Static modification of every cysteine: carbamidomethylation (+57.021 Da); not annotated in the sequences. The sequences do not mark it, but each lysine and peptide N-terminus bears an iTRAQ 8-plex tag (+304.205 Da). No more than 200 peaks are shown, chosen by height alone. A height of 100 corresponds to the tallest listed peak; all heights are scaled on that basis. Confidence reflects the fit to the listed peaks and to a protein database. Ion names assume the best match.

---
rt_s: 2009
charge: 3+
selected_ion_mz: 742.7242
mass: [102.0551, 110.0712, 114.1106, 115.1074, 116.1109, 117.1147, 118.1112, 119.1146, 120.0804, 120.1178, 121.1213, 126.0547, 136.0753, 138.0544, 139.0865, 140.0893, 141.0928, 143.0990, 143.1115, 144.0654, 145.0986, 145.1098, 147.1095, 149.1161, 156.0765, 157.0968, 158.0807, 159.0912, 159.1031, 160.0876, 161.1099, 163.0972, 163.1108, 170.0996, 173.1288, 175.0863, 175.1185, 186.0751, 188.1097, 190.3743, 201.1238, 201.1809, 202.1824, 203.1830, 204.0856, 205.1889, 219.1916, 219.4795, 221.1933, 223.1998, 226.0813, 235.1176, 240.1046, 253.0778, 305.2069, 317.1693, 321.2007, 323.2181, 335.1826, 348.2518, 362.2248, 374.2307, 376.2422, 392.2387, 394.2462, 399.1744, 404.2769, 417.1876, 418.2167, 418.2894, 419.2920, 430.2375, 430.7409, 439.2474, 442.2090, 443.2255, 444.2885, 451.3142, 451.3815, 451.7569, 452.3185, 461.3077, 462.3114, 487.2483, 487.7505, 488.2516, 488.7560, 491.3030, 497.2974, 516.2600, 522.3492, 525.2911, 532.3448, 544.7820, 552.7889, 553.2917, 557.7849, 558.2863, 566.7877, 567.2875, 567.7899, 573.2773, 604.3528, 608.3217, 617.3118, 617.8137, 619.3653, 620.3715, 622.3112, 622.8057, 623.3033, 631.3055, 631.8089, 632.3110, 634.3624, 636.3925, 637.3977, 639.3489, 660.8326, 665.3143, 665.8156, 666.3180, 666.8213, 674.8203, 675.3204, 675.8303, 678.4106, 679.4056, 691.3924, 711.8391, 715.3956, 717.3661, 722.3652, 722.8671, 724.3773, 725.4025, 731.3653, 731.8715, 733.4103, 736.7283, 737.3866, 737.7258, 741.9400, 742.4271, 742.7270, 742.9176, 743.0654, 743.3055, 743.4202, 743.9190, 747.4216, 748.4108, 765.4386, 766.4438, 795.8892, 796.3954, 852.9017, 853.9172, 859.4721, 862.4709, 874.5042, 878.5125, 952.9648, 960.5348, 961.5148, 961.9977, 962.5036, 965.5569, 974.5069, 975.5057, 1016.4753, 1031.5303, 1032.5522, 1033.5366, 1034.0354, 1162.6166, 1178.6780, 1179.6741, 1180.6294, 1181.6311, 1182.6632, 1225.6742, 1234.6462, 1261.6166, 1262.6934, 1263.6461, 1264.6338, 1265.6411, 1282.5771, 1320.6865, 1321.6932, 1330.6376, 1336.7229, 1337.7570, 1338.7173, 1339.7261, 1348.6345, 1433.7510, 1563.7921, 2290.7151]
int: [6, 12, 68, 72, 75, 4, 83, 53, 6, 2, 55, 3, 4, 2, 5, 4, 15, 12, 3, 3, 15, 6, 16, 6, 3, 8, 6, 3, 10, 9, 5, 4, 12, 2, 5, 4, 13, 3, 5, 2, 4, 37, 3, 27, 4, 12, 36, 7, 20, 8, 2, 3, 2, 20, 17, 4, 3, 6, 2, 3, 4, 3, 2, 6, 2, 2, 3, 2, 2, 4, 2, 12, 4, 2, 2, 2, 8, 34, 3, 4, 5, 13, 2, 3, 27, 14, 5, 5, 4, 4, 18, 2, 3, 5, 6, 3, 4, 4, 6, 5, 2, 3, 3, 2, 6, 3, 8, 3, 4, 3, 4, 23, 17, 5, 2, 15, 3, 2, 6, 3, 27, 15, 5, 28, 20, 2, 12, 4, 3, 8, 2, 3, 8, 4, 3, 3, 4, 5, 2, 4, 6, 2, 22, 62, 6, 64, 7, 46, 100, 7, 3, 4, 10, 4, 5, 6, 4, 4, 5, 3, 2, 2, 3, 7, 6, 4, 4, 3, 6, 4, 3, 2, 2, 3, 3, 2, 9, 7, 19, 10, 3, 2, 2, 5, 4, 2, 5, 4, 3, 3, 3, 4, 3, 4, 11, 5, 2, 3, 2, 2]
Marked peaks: y1 = 451.3142, y2 = 522.3492, y3 = 636.3925, y4 = 765.4386, y5 = 878.5125, y6 = 965.5569, b1 = 461.3077, b4 = 859.4721, b4 2+ = 430.2375, b5 = 974.5069, b5 2+ = 487.7505, b6 = 1031.5303, b6 2+ = 516.2600, b7 2+ = 566.7877, b8 = 1261.6166, b8 2+ = 631.3055, b9 = 1348.6345, b9 2+ = 674.8203, b10 2+ = 731.3653, b11 2+ = 795.8892, b12 2+ = 852.9017, y3-NH3 = 619.3653, y4-H2O = 747.4216, y4-NH3 = 748.4108, y9-H2O = 1234.6462, b7-H2O 2+ = 557.7849, b8-H2O 2+ = 622.3112, b9-H2O = 1330.6376, b9-H2O 2+ = 665.8156, b10-H2O 2+ = 722.3652, parent-H2O 3+ = 736.7283, immonium E = 102.0551, immonium W = 159.0912, reporter = 114.1106, reporter = 115.1074, reporter = 116.1109, reporter = 117.1147, reporter = 118.1112, reporter = 119.1146, reporter = 120.1178, reporter = 121.1213, b4 2+ isotope = 430.7409, y1 isotope = 452.3185, b1 isotope = 462.3114, b5 2+ isotope = 488.2516, b5 2+ 2nd isotope = 488.7560, b7-H2O 2+ isotope = 558.2863, b7 2+ isotope = 567.2875, b7 2+ 2nd isotope = 567.7899, y3-NH3 isotope = 620.3715, b8 2+ isotope = 631.8089, b8 2+ 2nd isotope = 632.3110, y3 isotope = 637.3977, b9-H2O 2+ isotope = 666.3180, b9-H2O 2+ 2nd isotope = 666.8213, b9 2+ isotope = 675.3204, b10-H2O 2+ isotope = 722.8671, b10 2+ isotope = 731.8715, y4 isotope = 766.4438, b11 2+ isotope = 796.3954, b5 isotope = 975.5057
Call: RPWDDGTESLENAK (0.99)
Mods: only the fixed ones | Chemical formula: C82[13C]14H152N26[15N]2O32 | Error: -1.4 ppm | Explained intensity: 45% | Protein match: Xylose isomerase (C7M84_007987, A0A3R7PJ76) | Protein positions: 321-334 | Observed mass: 2225.151 Da | Order taken from the database: P2-D4

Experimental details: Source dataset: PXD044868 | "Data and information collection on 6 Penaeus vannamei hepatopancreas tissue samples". The biological material was derived from Penaeus vannamei. Sample conditions: material: hepatopancreas; treatment: white spot syndrome virus infection; time: 12 h post infection. Digested with trypsin. Acquired on Q Exactive HF.